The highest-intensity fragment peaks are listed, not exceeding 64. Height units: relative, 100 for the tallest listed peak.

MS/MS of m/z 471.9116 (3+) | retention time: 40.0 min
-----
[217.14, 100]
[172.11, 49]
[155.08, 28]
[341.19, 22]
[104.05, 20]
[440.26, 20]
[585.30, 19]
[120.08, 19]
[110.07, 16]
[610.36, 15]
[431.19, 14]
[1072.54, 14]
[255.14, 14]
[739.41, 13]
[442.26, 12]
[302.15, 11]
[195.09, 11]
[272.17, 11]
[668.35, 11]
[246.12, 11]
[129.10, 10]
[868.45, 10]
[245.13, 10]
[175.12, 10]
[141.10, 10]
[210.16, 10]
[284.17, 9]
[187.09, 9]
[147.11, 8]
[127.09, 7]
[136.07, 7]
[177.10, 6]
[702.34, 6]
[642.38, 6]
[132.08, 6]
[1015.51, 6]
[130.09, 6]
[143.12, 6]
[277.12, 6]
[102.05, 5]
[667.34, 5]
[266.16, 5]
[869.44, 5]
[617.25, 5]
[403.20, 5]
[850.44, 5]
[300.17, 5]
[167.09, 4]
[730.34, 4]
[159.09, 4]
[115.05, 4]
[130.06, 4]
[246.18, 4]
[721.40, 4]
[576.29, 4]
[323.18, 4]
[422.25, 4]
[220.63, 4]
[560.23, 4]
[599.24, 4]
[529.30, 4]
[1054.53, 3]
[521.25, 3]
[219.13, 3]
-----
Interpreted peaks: 217.14 (a2), 155.08 (internal PG), 341.19 (y3), 104.05 (M immonium), 440.26 (y4), 585.30 (y11++), 120.08 (F immonium), 110.07 (H immonium), 610.36 (y6), 431.19 (internal PGFE), 1072.54 (y10), 739.41 (y7), 302.15 (internal PGF), 195.09 (internal GH), 129.10 (y1-H2O), 868.45 (y8), 245.13 (b2), 284.17 (y2), 147.11 (y1), 127.09 (internal PG-CO), 1015.51 (y9), 130.09 (y1-NH3), 277.12 (internal FE), 102.05 (E immonium), 266.16 (y2-H2O), 617.25 (internal PGFEEG), 850.44 (y8-H2O), 167.09 (internal GH-CO), 721.40 (y7-H2O), 576.29 (y11-H2O++), 323.18 (y3-H2O), 422.25 (y4-H2O), 220.63 (y4++), 560.23 (internal PGFEE), 1054.53 (y10-H2O)
ID: MIPGFEEGLVGHK - 0.99
Modifications: none
Formula: C64H100N16O18S
Intensity explained: 65%
Observed mass: 1412.713 Da
Order taken from the database: M1-I2, G8-L9

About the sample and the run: Peptides were generated by digestion with trypsin. Instrument for these spectra: Q Exactive HF-X.